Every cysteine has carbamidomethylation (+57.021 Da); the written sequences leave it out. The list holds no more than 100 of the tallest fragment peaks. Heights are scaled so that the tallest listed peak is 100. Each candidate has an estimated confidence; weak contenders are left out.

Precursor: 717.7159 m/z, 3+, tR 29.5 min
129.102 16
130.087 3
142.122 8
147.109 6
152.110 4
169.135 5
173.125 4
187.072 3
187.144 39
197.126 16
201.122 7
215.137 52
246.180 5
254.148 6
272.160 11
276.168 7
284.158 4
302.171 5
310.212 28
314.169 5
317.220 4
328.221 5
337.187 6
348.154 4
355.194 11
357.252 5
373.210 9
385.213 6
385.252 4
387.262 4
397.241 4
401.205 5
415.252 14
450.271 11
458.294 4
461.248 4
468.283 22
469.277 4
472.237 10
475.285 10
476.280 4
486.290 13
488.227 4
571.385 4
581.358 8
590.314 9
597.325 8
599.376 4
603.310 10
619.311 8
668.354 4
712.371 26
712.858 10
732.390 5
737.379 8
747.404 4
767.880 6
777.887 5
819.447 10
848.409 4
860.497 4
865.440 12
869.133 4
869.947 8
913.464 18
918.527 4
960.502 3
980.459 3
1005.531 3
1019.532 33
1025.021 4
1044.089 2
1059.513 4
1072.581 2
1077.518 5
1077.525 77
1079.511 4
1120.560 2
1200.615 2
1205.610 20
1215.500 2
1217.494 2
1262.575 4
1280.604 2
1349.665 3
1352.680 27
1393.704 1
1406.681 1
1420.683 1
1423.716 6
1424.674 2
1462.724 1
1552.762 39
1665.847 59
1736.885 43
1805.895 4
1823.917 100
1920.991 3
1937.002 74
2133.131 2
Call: LTISAIEAFKPDQFDASAVK
Estimated confidence: 0.99
Other possibilities: -
Formula: C98H155N23O31
Calculated monoisotopic mass: 2150.1259 Da
Intensity explained: 72%
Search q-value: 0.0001
Observed mass: 2150.126 Da
Fragment matches: 1823.92 -> y17; 1937.00 -> y18; 1665.85 -> y15; 215.14 -> b2; 1736.89 -> y16; 187.14 -> a2; 1552.76 -> y14; 1019.53 -> y19 2+; 310.21 -> b3-H2O; 1352.68 -> y12; 712.37 -> y13 2+; 468.28 -> b5-H2O; 1205.61 -> y11; 129.10 -> y1-H2O; 197.13 -> b2-H2O; 415.25 -> b4; 486.29 -> b5; 865.44 -> y8; 272.16 -> int(ISA); 475.29 -> y5; 603.31 -> y11 2+; 373.21 -> int(TISA); 590.31 -> y6; 581.36 -> b6-H2O; 737.38 -> y7; 201.12 -> int(IS); 276.17 -> int(FK); 767.88 -> y14-H2O 2+; 1423.72 -> y13; 254.15 -> int(ISA-H2O); 314.17 -> int(AIE); 246.18 -> y2; 302.17 -> int(TIS); 328.22 -> b3; 1077.52 -> y10; 401.21 -> int(SAIE); 1805.90 -> y17-H2O; 284.16 -> int(TIS-H2O); 317.22 -> y3; 458.29 -> a5; 1059.51 -> y10-H2O; 348.15 -> int(EAF); 387.26 -> a4; 397.24 -> b4-H2O; 599.38 -> b6; 848.41 -> y8-NH3; 130.09 -> y1-NH3; 187.07 -> int(DA); 960.50 -> y18-NH3 2+; 980.46 -> y9; 1406.68 -> y13-NH3

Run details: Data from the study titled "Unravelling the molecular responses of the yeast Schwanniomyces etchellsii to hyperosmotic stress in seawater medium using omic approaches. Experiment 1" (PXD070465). The protein sample was treated with trypsin for digestion. Note that the instrument was TripleTOF 6600+.